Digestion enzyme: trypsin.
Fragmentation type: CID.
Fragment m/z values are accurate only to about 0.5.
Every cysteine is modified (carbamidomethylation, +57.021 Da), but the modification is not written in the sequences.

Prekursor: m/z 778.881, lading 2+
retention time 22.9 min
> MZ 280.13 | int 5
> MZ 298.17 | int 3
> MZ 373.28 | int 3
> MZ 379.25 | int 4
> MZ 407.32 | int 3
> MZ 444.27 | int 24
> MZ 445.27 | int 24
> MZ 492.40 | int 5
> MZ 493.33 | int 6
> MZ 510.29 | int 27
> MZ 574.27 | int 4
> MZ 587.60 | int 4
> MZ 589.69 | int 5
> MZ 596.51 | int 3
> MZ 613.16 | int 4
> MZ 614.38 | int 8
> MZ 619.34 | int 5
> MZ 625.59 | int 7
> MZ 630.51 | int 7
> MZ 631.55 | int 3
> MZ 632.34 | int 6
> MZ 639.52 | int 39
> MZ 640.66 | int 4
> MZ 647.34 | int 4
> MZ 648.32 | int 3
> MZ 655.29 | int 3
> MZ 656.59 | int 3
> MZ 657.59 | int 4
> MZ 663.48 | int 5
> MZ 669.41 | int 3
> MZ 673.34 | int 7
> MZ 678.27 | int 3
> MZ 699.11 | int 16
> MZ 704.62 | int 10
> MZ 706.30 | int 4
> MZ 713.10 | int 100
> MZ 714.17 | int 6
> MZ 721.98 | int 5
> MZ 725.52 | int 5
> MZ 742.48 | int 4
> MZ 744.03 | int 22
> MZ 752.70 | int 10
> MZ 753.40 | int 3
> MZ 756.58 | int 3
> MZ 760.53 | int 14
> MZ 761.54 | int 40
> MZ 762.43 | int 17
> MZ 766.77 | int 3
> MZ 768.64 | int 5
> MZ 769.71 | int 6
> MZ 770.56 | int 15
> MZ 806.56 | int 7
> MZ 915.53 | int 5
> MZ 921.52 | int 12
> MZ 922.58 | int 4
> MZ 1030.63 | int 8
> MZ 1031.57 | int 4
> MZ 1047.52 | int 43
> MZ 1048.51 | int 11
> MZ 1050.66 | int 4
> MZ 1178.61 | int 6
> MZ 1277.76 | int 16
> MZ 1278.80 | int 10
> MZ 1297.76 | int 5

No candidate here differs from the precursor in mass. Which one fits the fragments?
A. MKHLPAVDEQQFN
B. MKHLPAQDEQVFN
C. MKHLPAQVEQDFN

Answer: B (MKHLPAQDEQVFN). The counts of b and y ions that match are 8 for A, 14 for B and 9 for C.

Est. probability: 99%
Ion assignments: 280.13 y2, 1047.52 y9, 1297.76 y11, 510.29 b4, 678.27 b6, 806.56 b7, 921.52 b8, 1050.66 b9, 1178.61 b10, 1277.76 b11, 639.52 b11++, 713.10 b12++, 619.34 y5-NH3, 492.40 b4-H2O, 493.33 b4-NH3, 704.62 y12-H2O++ or b12-NH3++, 922.58 b8 isotope, 1048.51 y9 isotope, 1278.80 b11 isotope